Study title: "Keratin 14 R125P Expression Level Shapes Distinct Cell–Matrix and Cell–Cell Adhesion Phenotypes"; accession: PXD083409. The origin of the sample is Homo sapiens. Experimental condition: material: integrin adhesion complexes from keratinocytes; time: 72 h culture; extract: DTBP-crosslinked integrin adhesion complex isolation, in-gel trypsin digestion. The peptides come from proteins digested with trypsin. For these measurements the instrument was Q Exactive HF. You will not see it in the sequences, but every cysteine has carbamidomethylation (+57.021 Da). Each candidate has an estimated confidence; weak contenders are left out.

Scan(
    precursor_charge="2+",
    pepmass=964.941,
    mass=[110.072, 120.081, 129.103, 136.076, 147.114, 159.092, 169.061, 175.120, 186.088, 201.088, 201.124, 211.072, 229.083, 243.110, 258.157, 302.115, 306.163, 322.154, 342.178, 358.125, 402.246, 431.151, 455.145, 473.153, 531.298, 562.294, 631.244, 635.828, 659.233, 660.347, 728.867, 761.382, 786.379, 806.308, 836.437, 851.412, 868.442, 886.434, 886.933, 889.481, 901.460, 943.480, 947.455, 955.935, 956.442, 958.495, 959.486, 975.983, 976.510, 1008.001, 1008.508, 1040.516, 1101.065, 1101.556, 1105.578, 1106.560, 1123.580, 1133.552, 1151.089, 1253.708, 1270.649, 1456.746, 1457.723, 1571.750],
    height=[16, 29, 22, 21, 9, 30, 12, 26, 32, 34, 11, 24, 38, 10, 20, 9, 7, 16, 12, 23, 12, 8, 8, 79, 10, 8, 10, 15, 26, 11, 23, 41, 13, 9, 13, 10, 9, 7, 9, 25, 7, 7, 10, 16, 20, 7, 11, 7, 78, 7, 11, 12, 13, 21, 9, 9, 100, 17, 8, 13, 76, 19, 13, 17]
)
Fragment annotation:
mz,ion
175.12,y1
402.25,y3
761.38,y6
889.48,y7
976.51,y8
1123.58,y9
562.29,y9 2+
1270.65,y10
635.83,y10 2+
728.87,y11 2+
1571.75,y12
786.38,y12 2+
229.08,b2
358.13,b3
473.15,b4
659.23,b5
806.31,b6
958.50,y8-H2O
959.49,y8-NH3
1105.58,y9-H2O
1106.56,y9-NH3
211.07,b2-H2O
455.15,b4-H2O
201.09,a2
955.94,parent-H2O 2+
302.12,internal DW
120.08,immonium F
159.09,immonium W
956.44,parent-H2O 2+ isotope
Candidates:
  [Acetyl]-DAEDWFFSKTEELNR | probable
Chemical formula: C86H121N21O30
Theoretical neutral mass: 1927.8588 Da
Share of listed intensity explained: 65%
Bonds covered: 10 of 14
Protein: Keratin, type I cytoskeletal 17 (KRT17, Q04695)
Observed mass: 1927.867 Da
Residues whose order the peaks leave open: D1-A2, T10-E12, L13-N14